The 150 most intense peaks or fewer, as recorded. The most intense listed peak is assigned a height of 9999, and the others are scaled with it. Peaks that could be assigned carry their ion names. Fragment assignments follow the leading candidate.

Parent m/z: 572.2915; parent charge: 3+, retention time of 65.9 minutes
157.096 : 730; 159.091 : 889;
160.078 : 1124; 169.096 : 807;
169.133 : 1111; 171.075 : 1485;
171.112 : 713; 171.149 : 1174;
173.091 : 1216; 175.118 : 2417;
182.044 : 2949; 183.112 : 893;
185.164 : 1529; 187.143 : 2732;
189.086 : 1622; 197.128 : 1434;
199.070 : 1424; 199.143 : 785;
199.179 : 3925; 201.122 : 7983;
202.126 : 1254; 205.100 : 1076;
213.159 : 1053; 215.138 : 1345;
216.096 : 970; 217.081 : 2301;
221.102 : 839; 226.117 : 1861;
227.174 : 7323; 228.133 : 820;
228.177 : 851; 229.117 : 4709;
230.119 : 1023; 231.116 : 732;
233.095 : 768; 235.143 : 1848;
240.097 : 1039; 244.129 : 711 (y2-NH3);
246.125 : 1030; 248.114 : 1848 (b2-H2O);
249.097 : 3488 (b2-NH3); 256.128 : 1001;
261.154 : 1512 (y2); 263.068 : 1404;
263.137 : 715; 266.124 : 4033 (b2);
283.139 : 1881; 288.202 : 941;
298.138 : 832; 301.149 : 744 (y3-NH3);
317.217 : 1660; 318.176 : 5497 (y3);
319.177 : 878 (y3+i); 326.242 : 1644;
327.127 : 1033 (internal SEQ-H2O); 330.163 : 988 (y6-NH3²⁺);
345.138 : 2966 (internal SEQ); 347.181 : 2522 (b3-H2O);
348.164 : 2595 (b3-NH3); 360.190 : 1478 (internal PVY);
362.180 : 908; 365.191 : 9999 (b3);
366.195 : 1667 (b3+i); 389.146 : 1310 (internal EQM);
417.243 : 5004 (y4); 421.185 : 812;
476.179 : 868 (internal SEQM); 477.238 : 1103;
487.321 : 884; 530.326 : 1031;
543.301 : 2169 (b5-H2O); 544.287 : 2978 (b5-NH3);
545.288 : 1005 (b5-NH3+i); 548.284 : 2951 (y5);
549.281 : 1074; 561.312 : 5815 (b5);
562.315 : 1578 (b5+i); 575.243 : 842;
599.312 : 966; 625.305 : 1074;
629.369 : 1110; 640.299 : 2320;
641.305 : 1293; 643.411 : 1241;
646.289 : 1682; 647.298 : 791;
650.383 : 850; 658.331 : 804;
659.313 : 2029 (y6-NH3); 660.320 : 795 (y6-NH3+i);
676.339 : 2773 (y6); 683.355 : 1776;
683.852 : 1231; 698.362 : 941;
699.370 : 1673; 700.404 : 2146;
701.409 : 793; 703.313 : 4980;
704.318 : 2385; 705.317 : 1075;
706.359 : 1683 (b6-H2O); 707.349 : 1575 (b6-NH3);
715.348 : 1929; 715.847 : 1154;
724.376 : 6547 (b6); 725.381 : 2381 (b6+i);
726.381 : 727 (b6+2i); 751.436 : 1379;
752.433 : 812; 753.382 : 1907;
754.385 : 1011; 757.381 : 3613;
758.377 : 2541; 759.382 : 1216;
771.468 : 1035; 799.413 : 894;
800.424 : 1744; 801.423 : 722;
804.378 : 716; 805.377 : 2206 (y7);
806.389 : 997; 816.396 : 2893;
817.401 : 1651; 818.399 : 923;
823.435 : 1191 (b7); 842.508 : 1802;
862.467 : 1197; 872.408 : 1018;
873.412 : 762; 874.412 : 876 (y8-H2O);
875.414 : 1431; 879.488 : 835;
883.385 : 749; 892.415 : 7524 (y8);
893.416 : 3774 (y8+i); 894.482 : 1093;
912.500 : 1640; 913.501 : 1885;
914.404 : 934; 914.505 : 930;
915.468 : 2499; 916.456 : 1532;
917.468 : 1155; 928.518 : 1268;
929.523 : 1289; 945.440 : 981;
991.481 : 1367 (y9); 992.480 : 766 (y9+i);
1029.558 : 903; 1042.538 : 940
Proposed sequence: QHVPVYVSEQMVGNK
How sure: firm
PTMs: none | Calculated monoisotopic mass: 1713.8508 Da | Matched intensity: 38% | Cleavages seen: 11 of 14 | Stretches of unproven order: Q1-H2, P4-V5, N14-K15

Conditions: The proteins were cleaved with trypsin. These spectra were measured on Q Exactive.